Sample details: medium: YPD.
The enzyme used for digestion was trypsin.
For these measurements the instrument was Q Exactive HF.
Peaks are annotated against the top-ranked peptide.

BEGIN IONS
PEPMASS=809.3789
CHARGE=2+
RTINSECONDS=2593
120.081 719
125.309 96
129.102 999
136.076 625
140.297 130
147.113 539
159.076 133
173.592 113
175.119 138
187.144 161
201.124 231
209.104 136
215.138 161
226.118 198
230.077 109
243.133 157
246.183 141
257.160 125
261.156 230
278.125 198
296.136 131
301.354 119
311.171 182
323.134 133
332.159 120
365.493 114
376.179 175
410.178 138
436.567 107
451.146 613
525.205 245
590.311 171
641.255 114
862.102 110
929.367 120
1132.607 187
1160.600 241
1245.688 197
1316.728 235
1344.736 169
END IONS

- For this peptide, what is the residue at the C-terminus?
  Lysine (K)

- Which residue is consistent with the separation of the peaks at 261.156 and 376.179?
  Taking the difference yields 115.023, in agreement with aspartate (D), residue mass 115.027.

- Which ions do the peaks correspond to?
  147.113: y1
261.156: y2
376.179: y3
590.311: y5
159.076: b2
296.136: b3
410.178: b4
525.205: b5
929.367: b8
129.102: y1-H2O
278.125: b3-H2O
120.081: imm F

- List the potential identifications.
  SAHNDEFQVTLDNK
Match probability: 99%

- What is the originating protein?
  tRNA (guanine-N(7)-)-methyltransferase non-catalytic subunit TRM82 (TRM82, Q03774), residues 361 to 374.

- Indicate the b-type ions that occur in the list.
  b2, b3, b4, b5 and b8.

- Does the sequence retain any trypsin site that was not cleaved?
  There are none.

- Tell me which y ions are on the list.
  y1, y2, y3 and y5.